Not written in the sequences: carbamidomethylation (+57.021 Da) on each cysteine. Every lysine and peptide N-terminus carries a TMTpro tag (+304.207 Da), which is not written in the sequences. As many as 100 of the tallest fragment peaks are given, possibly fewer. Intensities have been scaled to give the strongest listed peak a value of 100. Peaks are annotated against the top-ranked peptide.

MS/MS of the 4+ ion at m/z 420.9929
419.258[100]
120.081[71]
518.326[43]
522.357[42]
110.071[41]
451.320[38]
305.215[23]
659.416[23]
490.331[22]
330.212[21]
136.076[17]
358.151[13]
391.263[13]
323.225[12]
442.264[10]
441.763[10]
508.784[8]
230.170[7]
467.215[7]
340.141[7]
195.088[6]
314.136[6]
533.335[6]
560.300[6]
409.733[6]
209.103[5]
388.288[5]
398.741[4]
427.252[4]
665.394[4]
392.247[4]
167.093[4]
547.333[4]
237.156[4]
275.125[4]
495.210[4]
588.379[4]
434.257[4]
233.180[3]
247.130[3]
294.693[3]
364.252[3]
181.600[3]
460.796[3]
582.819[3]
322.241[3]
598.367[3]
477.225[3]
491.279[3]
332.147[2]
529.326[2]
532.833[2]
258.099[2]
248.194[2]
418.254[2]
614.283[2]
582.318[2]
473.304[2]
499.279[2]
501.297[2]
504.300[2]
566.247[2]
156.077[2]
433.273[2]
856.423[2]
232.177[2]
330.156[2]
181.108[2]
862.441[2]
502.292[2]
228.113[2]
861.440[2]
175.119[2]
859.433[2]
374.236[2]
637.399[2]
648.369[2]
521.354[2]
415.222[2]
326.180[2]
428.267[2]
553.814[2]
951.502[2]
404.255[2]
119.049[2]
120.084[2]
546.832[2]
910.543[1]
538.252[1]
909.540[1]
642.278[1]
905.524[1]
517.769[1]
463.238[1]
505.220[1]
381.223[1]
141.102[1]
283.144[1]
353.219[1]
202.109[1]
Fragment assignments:
ion	m/z
H immonium	110.071
F immonium	120.081
Y immonium	136.076
internal-GH-CO	167.093
internal-HA-CO	181.108
internal-GH	195.088
internal-HA	209.103
internal-HH-CO	247.130
internal-HH	275.125
tag ion	305.215
y3^2	330.212
internal-GHH	332.147
internal-YGH	358.151
a1	391.263
y4^2	398.741
b1	419.258
y5^2	427.252
y1	451.320
a2	490.331
internal-YGHH	495.210
b2-NH3	501.297
internal-FYGH	505.220
y6^2	508.784
b2	518.326
y2	522.357
y7^2	582.318
y7^2 iso1	582.819
a3	637.399
b3-NH3	648.369
y3	659.416
b3	665.394
Hits:
- NVFYGHHAK [0.99]
Modifications: only the fixed ones | Chemical formula: C66[13C]14H119N17[15N]4O18 | Monoisotopic mass: 1679.9393 Da | Backbone bonds with an ion: 8 of 8 | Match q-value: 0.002 | Protein match: WD repeat-containing protein 1 (Wdr1, O88342) | Location: 526-534 | Peptide ends: one end was not made by the enzyme

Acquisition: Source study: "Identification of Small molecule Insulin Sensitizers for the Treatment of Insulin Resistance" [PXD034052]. The specimen is from Mus musculus. Recorded for this sample: multiplex: pooled TMTpro-16plex channels of mixed experimental conditions. Proteolysis: trypsin. Note that the data were acquired on Orbitrap Eclipse with HCD fragmentation.